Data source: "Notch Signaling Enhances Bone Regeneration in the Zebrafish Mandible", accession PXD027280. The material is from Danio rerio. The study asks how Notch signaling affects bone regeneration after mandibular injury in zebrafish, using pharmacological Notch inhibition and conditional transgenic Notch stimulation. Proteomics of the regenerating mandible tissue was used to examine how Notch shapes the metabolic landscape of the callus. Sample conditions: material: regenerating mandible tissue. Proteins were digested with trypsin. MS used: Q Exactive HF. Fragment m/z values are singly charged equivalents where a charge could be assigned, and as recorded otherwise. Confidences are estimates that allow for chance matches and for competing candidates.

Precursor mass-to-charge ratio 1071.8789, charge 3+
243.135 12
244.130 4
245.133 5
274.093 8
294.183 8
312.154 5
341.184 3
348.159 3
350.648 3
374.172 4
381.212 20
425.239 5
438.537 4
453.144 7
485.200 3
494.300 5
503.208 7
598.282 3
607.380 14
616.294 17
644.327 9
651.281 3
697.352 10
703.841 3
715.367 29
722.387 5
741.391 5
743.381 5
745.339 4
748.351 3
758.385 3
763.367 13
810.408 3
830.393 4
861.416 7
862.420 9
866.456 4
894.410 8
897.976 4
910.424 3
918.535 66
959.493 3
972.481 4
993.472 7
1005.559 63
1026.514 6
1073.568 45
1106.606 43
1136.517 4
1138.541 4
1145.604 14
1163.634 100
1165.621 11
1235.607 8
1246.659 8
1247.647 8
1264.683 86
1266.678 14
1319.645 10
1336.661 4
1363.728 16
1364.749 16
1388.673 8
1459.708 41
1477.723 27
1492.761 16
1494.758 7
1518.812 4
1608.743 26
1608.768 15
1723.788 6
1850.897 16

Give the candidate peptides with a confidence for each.
ASAGSELVDKPTYSAMIEVTGTSPVDLLSFK (almost certain)

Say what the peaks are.
internal EL at 243.14, internal DK at 244.13, internal MI at 245.13, y(2) at 294.18, internal PVD at 312.15, internal DKP at 341.18, b(5) at 374.17, y(3) at 381.21, internal PVDL at 425.24, b(6)-H2O at 485.20, y(4) at 494.30, b(6) at 503.21, b(7)-H2O at 598.28, y(5) at 607.38, b(7) at 616.29, internal PTYSAM at 651.28, b(8)-H2O at 697.35, b(14)(2+) at 703.84, b(8) at 715.37, b(9) at 830.39, b(17)(2+) at 861.42, y(8) at 918.54, y(9) at 1005.56, y(10) at 1106.61, y(11)-H2O at 1145.60, y(11) at 1163.63, y(12)-H2O at 1246.66, y(12)-NH3 at 1247.65, y(12) at 1264.68, b(13) at 1319.65, y(13) at 1363.73, b(14)-H2O at 1388.67, b(15)-H2O at 1459.71, b(15) at 1477.72, y(14) at 1492.76, b(16) at 1608.77, b(18) at 1850.90

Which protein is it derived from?
Apolipoprotein Bb, tandem duplicate 1 isoform X1 (apobb.1, A0A8M2B7H0), residues 1315 to 1345.

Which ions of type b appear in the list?
b5, b6, b7, b8, b9, b13, b14, b15, b16, b17 and b18.

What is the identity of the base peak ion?
Peak at m/z 1163.634, assigned y(11): the last 11 residues (GTSPVDLLSFK), charge 1+.

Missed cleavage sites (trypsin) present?
No site was missed.